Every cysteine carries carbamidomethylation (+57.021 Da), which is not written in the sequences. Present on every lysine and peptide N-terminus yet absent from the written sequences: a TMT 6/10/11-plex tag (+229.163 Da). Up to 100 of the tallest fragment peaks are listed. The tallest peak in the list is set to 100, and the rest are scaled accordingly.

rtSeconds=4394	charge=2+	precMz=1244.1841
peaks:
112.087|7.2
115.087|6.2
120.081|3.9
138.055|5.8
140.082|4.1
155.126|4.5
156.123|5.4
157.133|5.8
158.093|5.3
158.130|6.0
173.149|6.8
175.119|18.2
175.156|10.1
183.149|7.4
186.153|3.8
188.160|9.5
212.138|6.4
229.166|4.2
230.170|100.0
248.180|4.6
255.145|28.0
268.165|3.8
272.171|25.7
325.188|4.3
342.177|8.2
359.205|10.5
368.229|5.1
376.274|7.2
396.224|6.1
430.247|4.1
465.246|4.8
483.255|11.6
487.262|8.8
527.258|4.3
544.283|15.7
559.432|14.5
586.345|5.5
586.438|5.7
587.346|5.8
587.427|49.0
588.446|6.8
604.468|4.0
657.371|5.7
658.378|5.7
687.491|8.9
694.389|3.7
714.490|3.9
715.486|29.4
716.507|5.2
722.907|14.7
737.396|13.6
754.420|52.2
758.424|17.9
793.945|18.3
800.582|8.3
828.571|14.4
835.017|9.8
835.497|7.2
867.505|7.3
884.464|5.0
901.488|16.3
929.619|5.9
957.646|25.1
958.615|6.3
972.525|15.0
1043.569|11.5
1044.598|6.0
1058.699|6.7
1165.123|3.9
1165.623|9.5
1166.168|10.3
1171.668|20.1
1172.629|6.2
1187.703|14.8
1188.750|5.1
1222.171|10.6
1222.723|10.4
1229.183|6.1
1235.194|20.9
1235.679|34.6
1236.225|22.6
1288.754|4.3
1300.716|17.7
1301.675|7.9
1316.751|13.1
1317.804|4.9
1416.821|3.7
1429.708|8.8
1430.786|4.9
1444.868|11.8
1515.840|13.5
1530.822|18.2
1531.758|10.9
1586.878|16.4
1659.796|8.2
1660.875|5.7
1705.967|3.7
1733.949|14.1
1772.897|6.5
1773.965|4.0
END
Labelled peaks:
mz,ion
112.087,R-NH3 immonium
120.081,F immonium
158.093,y(1)-NH3
175.119,y(1)
230.170,whole tag
255.145,y(2)-NH3
268.165,internal PLG
272.171,y(2)
325.188,internal PLGG
342.177,y(3)-NH3
359.205,y(3)
396.224,internal PLGGA
483.255,internal PLGGAS
487.262,y(5)
527.258,y(6)-NH3
544.283,y(6)
559.432,a(1)
587.427,b(1)
657.371,y(7)
687.491,a(2)
715.486,b(2)
737.396,y(8)-NH3
754.420,y(8)
758.424,b(9)(2+)
793.945,b(10)(2+)
800.582,a(3)
828.571,b(3)
884.464,y(9)-NH3
901.488,y(9)
972.525,y(10)
1043.569,y(11)
1187.703,b(6)
1235.679,p-NH3(2+)
1288.754,a(7)
1316.751,b(7)
1429.708,y(14)
1515.840,b(9)
1586.878,b(10)
1659.796,y(16)
1733.949,b(11)
Interpretation: KQLETEEQAAFPLGGASPR
Estimated probability: 98%
Modifications: only the fixed ones
Elemental formula: C104[13C]8H181N27[15N]2O34
Calculated monoisotopic mass: 2486.3535 Da
Precursor error: +0.1 ppm
Bond coverage: 16 of 18
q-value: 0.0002

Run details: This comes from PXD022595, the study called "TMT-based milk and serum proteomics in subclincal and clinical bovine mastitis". Organism of origin: Bos taurus. Experimental condition: material: serum. The proteins had been digested by trypsin. The mass spectrometer was Q Exactive.